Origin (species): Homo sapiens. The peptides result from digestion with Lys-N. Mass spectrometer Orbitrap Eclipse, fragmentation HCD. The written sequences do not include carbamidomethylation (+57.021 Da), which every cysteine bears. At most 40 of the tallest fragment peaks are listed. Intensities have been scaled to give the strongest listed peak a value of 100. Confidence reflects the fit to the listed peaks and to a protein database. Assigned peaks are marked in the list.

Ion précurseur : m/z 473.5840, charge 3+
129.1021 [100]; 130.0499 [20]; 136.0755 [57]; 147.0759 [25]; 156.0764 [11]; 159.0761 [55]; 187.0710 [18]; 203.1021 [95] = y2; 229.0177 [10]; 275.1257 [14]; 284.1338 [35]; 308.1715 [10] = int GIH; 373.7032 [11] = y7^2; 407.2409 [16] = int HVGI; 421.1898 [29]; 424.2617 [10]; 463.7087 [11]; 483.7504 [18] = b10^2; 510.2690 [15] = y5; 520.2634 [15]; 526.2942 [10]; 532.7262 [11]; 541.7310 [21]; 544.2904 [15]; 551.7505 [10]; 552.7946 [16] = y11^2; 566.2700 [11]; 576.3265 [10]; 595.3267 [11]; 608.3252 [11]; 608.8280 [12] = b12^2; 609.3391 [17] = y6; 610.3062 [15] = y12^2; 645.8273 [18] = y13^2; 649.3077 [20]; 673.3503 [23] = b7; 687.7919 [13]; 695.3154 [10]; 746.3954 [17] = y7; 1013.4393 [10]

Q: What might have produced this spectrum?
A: {"KAN[Deamidated]GTTVHVGIHPS": "near certain, 98%"}